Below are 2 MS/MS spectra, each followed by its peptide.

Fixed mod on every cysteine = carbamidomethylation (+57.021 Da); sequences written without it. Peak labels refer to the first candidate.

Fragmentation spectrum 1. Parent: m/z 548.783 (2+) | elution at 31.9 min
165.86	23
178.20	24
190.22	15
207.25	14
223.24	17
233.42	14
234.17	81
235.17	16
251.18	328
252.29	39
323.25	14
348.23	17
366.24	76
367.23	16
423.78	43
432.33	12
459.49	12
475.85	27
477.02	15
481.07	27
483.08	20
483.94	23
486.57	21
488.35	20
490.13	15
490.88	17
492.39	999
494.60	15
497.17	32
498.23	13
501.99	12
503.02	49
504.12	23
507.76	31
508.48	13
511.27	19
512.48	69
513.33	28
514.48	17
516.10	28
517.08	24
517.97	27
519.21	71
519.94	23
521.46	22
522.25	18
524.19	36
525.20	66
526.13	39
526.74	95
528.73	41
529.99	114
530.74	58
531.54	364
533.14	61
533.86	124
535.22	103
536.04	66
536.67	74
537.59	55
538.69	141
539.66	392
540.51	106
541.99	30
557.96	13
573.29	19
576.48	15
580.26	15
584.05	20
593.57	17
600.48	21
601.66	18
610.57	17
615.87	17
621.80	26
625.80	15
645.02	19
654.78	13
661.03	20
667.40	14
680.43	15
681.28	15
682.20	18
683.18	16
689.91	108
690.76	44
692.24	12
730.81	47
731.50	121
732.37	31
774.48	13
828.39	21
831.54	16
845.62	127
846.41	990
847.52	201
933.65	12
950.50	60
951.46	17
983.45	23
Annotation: 600.48 y5; 731.50 y6; 846.41 y7; 423.78 y7^2+; 983.45 y8; 492.39 y8^2+; 251.18 b2; 366.24 b3; 497.17 b4; 828.39 y7-H2O; 234.17 b2-NH3; 539.66 prec-H2O^2+; 367.23 b3 M+1; 498.23 b4 M+1; 732.37 y6 M+1; 847.52 y7 M+1
Ranking:
1. IHDMNYGLK(+6.02): 0.99
Matched intensity: 51%
Cleavages seen: 4 of 8

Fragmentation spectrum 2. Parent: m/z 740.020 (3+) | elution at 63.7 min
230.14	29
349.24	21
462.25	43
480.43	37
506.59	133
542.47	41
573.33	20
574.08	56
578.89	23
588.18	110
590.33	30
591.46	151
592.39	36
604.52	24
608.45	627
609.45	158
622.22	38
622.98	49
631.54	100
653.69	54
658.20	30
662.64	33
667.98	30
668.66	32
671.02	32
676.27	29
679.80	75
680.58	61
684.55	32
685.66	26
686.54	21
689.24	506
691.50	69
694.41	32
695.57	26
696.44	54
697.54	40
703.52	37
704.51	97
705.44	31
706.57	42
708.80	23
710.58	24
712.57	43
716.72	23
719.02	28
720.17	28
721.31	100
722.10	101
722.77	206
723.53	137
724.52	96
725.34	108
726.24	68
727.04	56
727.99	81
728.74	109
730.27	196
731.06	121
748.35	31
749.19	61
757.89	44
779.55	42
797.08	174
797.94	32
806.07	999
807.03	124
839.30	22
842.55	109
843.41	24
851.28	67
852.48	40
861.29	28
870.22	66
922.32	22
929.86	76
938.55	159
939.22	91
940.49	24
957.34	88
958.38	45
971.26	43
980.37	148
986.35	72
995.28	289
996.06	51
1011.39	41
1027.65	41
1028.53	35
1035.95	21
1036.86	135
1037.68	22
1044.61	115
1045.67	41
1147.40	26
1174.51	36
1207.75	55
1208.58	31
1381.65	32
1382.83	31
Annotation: 842.55 y7; 957.34 y8; 1044.61 y9; 1207.75 y10; 604.52 y10^2+; 684.55 y11^2+; 757.89 y12^2+; 938.55 y15^2+; 995.28 y16^2+; 230.14 b2; 480.43 b4; 704.51 b6; 1011.39 b8; 506.59 b8^2+; 1174.51 b9; 588.18 b9^2+; 631.54 b10^2+; 689.24 b11^2+; 705.44 b6 M+1; 843.41 y7 M+1; 958.38 y8 M+1; 1045.67 y9 M+1; 1208.58 y10 M+1
Ranking:
1. TQIHSHFCYSDLDPNHIK(+6.02): 0.99
Matched intensity: 26%
Cleavages seen: 9 of 17

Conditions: Sample from Saccharomyces cerevisiae. The digest was prepared with trypsin. Spectra were acquired on LTQ Orbitrap. Fragment tolerance: 0.5 m/z.